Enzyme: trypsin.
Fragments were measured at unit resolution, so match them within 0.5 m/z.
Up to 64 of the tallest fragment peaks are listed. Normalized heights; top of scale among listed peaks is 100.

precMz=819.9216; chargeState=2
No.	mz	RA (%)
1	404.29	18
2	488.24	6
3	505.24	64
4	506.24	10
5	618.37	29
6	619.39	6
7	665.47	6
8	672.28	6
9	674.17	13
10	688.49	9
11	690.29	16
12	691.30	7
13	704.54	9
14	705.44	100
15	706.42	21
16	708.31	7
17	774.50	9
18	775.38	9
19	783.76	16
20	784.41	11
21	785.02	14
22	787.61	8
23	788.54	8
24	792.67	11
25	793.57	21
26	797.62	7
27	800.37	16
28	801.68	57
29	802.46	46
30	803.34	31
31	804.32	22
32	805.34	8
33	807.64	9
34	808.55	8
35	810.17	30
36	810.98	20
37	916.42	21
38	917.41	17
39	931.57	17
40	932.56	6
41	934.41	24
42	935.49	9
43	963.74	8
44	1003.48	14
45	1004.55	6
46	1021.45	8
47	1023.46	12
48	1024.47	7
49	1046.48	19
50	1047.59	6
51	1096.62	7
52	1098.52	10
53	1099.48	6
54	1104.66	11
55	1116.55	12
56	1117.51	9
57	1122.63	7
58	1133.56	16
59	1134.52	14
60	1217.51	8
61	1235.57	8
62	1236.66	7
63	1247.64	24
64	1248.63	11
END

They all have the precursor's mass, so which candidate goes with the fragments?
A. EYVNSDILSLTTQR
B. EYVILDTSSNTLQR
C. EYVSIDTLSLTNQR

Answer: A (EYVNSDILSLTTQR).

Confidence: secure, 99%
Peak identities: 404.29 (y3); 505.24 (y4); 506.24 (b4); 618.37 (y5); 619.39 (y5 iso1); 690.29 (b6-18); 705.44 (y6); 706.42 (y6 iso1); 708.31 (b6); 916.42 (b8-18); 931.57 (y8); 932.56 (y8 iso1); 934.41 (b8); 935.49 (b8 iso1); 1003.48 (b9-18); 1021.45 (b9); 1046.48 (y9); 1047.59 (y9 iso1); 1116.55 (b10-18 or y10-17); 1133.56 (y10); 1217.51 (b11-18); 1235.57 (b11); 1236.66 (b11 iso1); 1247.64 (y11); 1248.63 (y11 iso1)